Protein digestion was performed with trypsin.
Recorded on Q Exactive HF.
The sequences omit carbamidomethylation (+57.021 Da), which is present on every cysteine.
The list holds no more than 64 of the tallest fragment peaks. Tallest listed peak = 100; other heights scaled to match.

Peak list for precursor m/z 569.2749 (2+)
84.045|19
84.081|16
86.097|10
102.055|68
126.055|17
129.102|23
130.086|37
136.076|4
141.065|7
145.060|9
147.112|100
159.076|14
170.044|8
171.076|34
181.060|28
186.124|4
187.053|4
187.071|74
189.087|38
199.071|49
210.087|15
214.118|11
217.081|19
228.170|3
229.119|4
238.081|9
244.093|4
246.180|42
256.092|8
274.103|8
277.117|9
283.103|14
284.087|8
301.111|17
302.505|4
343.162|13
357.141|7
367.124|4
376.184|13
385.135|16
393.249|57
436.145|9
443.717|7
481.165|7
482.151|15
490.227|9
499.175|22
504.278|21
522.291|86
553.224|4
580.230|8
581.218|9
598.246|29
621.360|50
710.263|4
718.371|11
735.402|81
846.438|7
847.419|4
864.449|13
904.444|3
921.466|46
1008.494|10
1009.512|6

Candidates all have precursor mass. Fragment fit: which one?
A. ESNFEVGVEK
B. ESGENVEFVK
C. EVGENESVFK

Choice B (ESGENVEFVK). How many b and y ions does each candidate match? 4 for A, 11 for B and 4 for C.

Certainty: 0.99
Ion assignments: {"imm E-H2O": 84.045, "imm K-NH3": 84.081, "a1+": 102.055, "y1-H2O+": 129.102, "y1-NH3+": 130.086, "int(SG)": 145.060, "y1+": 147.112, "int(GE-CO)": 159.076, "int(NV-CO)": 186.124, "int(GE)": 187.071, "a2+": 189.087, "b2-H2O+": 199.071, "int(NV)": 214.118, "b2+": 217.081, "y2-H2O+": 228.170, "int(VE)": 229.119, "int(EN)": 244.093, "y2+": 246.180, "b3-H2O+": 256.092, "b3+": 274.103, "int(EF)": 277.117, "int(GEN-H2O)": 283.103, "int(GEN)": 301.111, "int(ENV)": 343.162, "int(VEF)": 376.184, "b4-H2O+": 385.135, "y3+": 393.249, "int(NVEF)": 490.227, "b5-H2O+": 499.175, "y4-H2O+": 504.278, "y4+": 522.291, "b6-H2O+": 598.246, "y5+": 621.360, "y6-NH3+": 718.371, "y6+": 735.402, "y7-H2O+": 846.438, "y7-NH3+": 847.419, "y7+": 864.449, "y8-NH3+": 904.444, "y8+": 921.466, "y9+": 1008.494}